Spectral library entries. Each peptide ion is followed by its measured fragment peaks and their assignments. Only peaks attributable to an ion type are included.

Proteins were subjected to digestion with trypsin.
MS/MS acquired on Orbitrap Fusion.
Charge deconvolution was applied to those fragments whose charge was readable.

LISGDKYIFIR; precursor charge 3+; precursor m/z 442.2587
<peaks>
* {120.081, 94} F immonium
* {136.076, 48} Y immonium
* {145.061, 17} int(SG)
* {175.119, 46} y1
* {199.181, 100} a2
* {201.123, 26} int(IS)
* {227.177, 9} b2
* {435.269, 10} y3
* {548.353, 43} y4
* {549.802, 25} y9^2
* {711.417, 54} y5
</peaks>
Confidence: 0.99

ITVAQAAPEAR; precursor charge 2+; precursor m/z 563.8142
<peaks>
* {101.071, 20} Q immonium
* {175.119, 29} y1
* {187.143, 40} a2
* {197.128, 59} b2-H2O
* {215.140, 60} b2
* {246.156, 26} y2
* {296.197, 33} b3-H2O
* {472.252, 49} y4
* {543.291, 54} y5
* {614.327, 100} y6
* {742.387, 55} y7
* {813.420, 91} y8
* {912.484, 42} y9
</peaks>
Confidence: 0.99